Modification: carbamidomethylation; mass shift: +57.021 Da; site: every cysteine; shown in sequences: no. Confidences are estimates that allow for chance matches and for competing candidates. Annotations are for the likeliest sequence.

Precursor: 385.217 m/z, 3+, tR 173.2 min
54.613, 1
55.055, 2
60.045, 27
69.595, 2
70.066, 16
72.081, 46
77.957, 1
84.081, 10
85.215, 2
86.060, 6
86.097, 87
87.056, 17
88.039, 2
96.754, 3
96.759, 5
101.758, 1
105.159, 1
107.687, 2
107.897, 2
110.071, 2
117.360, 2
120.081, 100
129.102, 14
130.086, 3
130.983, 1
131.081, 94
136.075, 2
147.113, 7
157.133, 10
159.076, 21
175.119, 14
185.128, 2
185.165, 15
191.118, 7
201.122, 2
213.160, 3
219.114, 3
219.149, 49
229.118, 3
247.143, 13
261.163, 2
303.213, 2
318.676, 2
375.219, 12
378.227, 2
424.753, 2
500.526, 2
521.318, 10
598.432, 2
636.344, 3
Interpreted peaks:
y1: 175.119
y2: 303.213
y4: 521.318
y4^2+: 261.163
y5: 636.344
y5^2+: 318.676
y6^2+: 375.219
y7^2+: 424.753
b2: 159.076
a1: 60.045
a2: 131.081
int(VL-CO): 185.165
int(AF-CO): 191.118
int(LD-CO): 201.122
int(VL): 213.160
int(AF): 219.114
int(FV-CO): 219.149
int(LD): 229.118
int(FV): 247.143
imm V: 72.081
imm K-NH3: 84.081
imm L/I: 86.097
imm D: 88.039
imm F: 120.081
Possible peptides:
1. SAFVLDAFKR, 0.99
Mods: none
Elemental formula: C54H84N14O14
Matched intensity: 83%
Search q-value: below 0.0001
Protein match: Elongation factor 1-gamma (TRIADDRAFT_63207, B3RJK0)
Position in protein: 297-306
Neutral mass: 1152.629 Da
Order not shown by the fragments: S1-A2, A7-F8

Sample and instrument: Derived from Trichoplax sp. H2. Sample details: material: whole animals. The enzyme used for digestion was trypsin. The fragmentation method was HCD, and the measurements were made on Q Exactive.